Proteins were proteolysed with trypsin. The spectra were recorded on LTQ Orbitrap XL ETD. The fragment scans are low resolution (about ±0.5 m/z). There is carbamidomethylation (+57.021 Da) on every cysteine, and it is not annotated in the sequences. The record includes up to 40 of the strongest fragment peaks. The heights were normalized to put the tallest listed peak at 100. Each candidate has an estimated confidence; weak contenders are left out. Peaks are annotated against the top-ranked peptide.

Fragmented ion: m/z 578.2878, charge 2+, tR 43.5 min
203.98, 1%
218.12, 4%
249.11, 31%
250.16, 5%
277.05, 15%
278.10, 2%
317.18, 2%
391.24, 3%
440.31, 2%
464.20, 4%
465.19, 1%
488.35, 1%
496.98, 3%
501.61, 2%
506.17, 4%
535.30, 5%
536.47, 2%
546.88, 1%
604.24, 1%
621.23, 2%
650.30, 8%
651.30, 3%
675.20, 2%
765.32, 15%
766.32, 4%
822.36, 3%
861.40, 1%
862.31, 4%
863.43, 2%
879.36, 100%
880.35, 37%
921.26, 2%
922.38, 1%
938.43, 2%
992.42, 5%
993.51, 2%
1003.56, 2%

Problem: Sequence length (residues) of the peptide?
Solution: It contains 10 residues.

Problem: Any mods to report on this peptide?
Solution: None to report.

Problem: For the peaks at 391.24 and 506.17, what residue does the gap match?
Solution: A gap of 114.93 fits aspartate (D), residue mass 115.03.

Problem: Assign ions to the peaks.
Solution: 218.12 is y2 | 249.11 is a2 | 277.05 is b2 | 317.18 is y3 | 391.24 is b3 | 464.20 is y4 | 465.19 is y4 M+1 | 496.98 is y9^2 | 506.17 is b4 | 535.30 is y5 | 536.47 is y5 M+1 | 621.23 is b5 | 650.30 is y6 | 651.30 is y6 M+1 | 765.32 is y7 | 766.32 is y7 M+1 | 822.36 is b7-NH3 | 861.40 is y8-H2O | 862.31 is y8-NH3 | 863.43 is y8-NH3 M+1 | 879.36 is y8 | 880.35 is y8 M+1 | 921.26 is b8-NH3 | 922.38 is b8-NH3 M+1 | 938.43 is b8

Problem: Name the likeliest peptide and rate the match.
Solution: YLNDDAFVAK
Confidence: firm, 99%

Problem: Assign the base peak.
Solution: The peak at m/z 879.36 is y8: the last 8 residues (NDDAFVAK), charge 1+.

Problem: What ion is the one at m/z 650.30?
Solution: The ion observed at m/z 650.30 is y6. It represents the last 6 residues (DAFVAK), charge 1+.